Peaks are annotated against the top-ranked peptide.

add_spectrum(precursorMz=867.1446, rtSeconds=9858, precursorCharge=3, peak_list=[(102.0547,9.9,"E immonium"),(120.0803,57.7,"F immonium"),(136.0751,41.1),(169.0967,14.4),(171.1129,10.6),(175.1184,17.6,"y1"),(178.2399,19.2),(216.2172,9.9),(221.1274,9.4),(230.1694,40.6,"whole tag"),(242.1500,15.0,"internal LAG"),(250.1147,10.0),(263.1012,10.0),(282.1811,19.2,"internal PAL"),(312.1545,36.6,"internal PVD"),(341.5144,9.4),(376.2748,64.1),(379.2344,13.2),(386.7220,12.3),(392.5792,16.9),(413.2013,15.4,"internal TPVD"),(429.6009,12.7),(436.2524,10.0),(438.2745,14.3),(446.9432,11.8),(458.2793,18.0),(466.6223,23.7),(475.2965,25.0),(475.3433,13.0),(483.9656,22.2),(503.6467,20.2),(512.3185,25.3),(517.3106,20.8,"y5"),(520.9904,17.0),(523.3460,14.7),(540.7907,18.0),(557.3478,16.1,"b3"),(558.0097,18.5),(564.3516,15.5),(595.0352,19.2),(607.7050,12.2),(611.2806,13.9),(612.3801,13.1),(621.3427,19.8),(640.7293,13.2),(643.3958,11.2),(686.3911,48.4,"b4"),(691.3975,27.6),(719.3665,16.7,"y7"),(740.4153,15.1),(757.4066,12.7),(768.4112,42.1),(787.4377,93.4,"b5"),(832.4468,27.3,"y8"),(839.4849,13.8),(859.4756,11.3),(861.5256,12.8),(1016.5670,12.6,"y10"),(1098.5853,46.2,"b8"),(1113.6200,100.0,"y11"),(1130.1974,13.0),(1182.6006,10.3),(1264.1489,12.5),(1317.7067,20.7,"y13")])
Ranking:
- (tmt)-DVLETPVDLAGFPALLSDTAGLR	confident, 98%
Modified residues: a TMT 6/10/11-plex tag on the N-terminus; Calculated mass: 2598.4108 Da; Bond coverage: 11 of 22; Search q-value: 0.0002; Neutral mass: 2598.412 Da; Residues whose order the peaks leave open: D1-L3, P6-D8, L9-A10, G11-F12, A14-L15, S17-D18, T19-L22

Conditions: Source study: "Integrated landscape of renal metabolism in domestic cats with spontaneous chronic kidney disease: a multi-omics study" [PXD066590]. The biological material was derived from Felis catus. The sample: material: kidney cortex. The protease here was trypsin. Tandem mass spectra were obtained on Orbitrap Fusion Lumos.